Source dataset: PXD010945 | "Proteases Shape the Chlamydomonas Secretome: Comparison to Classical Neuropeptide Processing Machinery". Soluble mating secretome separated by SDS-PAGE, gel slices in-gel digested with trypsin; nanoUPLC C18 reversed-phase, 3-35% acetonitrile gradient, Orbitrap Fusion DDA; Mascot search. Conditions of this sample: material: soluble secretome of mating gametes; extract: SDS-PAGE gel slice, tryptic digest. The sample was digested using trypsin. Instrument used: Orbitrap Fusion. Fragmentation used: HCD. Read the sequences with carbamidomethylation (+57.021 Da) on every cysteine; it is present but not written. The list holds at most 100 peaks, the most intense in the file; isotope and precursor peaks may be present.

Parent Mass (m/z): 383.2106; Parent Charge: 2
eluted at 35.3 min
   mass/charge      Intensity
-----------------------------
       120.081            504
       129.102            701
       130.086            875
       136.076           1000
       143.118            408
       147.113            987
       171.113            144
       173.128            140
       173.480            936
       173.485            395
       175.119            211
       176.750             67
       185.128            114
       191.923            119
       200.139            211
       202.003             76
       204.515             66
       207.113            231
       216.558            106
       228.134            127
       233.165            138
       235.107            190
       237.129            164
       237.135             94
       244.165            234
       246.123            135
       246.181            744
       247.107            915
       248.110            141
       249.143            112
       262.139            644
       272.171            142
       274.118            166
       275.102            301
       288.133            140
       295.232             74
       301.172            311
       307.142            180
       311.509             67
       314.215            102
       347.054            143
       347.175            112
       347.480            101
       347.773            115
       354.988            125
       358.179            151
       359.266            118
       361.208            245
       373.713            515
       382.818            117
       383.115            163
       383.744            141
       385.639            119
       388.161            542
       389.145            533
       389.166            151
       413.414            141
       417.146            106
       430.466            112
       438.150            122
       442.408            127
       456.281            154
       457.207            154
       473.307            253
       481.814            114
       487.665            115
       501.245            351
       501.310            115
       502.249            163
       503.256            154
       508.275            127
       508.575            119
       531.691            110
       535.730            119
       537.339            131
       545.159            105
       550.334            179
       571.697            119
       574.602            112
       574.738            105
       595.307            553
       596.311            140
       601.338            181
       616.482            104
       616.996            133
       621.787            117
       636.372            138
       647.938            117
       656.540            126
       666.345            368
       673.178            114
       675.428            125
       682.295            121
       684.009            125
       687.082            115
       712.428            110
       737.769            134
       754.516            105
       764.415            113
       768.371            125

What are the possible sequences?
VASFVDK
Confidence: 99%
Could also be: none

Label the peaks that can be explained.
imm(F) 120.081, y1-H2O 129.102, y1-NH3 130.086, a2 143.118, y1 147.113, b2 171.113, y2 262.139, y3 361.208, y4 508.275, y5 595.307, y5 13C 596.311, y6 666.345

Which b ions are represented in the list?
b2.